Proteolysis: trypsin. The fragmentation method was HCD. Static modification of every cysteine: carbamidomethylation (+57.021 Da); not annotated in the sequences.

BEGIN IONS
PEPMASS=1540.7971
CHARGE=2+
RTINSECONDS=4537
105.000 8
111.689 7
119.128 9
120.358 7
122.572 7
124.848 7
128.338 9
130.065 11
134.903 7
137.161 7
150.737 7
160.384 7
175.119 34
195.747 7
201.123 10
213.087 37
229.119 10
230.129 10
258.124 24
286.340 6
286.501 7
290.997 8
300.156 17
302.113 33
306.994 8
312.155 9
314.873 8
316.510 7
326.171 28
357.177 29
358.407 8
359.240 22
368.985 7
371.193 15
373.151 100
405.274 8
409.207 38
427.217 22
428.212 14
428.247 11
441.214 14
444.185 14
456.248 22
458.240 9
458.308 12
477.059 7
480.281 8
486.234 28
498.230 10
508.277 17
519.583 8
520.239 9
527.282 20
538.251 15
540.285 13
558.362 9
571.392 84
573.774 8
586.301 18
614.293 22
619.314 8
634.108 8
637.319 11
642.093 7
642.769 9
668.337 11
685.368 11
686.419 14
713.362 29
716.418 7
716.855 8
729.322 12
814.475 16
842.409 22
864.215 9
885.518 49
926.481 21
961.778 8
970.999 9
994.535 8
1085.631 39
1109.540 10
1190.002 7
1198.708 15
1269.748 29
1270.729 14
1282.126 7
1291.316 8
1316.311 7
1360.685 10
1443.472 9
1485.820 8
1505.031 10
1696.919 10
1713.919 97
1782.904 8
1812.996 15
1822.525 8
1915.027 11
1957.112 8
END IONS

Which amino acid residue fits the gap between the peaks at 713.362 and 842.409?
The match is glutamate (E): gap 129.047, residue mass 129.043.

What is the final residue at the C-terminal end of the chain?
Arginine, i.e. R.

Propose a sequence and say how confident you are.
AWDLAGVEPDITVPMSEALSIAQDIVALR 0.99

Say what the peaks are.
y1 (175.119), y3 (359.240), y4 (458.308), y5 (571.392), y6 (686.419), y7 (814.475), y8 (885.518), y10 (1085.631), y11 (1198.708), y12 (1269.748), y14 (1485.820), y16 (1713.919), y17 (1812.996), b2 (258.124), b3 (373.151), b4 (486.234), b6 (614.293), b7 (713.362), b8 (842.409), a2 (230.129), a4 (458.240), a6 (586.301), a7 (685.368), TV internal (201.123), PD internal (213.087), DL internal (229.119), DLA internal (300.156), WD internal (302.113), VEP internal (326.171), QDI internal (357.177), PDIT internal (427.217), IAQD internal (428.212), QDIV internal (456.248)

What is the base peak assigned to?
What appears at m/z 373.151 is b3, namely the first 3 residues (AWD), charge 1+.

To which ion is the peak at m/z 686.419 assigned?
m/z 686.419 is assigned as y6, that is, the last 6 residues (DIVALR), charge 1+.

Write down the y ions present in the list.
y1, y3, y4, y5, y6, y7, y8, y10, y11, y12, y14, y16 and y17.